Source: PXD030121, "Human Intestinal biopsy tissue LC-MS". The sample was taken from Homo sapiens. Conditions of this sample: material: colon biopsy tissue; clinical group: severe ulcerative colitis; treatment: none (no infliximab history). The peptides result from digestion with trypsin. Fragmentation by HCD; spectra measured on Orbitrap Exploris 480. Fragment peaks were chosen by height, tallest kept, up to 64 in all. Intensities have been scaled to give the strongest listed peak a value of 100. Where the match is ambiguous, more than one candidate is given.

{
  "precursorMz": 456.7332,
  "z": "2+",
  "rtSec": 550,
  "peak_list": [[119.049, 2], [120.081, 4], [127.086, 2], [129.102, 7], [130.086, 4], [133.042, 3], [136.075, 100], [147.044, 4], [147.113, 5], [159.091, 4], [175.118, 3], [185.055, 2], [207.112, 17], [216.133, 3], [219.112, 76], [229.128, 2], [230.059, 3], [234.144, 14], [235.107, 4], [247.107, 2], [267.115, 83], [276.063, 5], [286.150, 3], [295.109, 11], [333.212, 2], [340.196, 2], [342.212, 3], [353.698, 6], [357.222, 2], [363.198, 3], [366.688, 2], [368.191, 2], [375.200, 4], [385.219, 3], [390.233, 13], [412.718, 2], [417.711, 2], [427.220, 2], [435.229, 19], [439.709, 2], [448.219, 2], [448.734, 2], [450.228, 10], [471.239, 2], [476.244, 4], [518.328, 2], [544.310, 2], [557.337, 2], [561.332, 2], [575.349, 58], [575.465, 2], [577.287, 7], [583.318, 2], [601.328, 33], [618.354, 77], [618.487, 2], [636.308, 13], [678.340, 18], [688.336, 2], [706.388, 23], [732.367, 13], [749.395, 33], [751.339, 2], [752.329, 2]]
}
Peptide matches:
#1 YMGK[+43.0058]GVSK, 0.90
Modifications: carbamylation on K4
Elemental formula: C39H65N11O12S
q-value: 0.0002
Protein match: Alpha-enolase (ENO1, P06733)
Position in protein: 57-64
Taxon: Homo sapiens
Peaks accounted for:
- 147.113: y1
- 234.144: y2
- 333.212: y3
- 390.233: y4
- 561.332: y5
- 618.354: y6
- 749.395: y7
- 375.200: y7^2
- 295.109: b2
- 129.102: y1-H2O
- 130.086: y1-NH3
- 216.133: y2-H2O
- 544.310: y5-NH3
- 601.328: y6-NH3
- 732.367: y7-NH3
- 366.688: y7-NH3^2
- 267.115: a2
- 448.219: p-NH3^2
- 229.128: GK[+43.0058] internal
- 286.150: GK[+43.0058]G internal
- 385.219: GK[+43.0058]GV internal
- 136.075: Imm-Y